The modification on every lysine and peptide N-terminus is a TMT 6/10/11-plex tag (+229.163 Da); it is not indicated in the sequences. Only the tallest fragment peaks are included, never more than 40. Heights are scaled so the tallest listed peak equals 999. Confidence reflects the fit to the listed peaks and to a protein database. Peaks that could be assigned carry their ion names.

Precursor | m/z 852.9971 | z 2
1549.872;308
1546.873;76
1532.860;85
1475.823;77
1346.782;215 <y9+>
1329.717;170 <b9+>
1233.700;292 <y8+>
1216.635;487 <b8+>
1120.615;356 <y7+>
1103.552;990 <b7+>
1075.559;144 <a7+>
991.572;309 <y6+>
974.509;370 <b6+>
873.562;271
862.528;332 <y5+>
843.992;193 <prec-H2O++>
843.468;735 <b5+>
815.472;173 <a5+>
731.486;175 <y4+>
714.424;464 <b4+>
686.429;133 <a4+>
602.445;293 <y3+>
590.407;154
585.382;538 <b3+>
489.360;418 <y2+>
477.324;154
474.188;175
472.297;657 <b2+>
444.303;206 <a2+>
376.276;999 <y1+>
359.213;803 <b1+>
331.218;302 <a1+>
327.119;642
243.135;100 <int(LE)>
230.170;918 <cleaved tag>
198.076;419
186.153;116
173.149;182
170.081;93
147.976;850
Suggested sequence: ELLEEMEILK 99%
Precursor mass error: +0.7 ppm
Source protein: Serine/threonine-protein kinase MRCK beta (CDC42BPB, A0A8C0S663)
Position in protein: 961-970
Species: Canis lupus
Observed mass: 1703.980 Da

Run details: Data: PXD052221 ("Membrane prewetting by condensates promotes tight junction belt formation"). Sample organism: Canis lupus familiaris. Conditions of this sample: strain: MDCK-II. For digestion, trypsin was used. These spectra were measured on Orbitrap Fusion Lumos.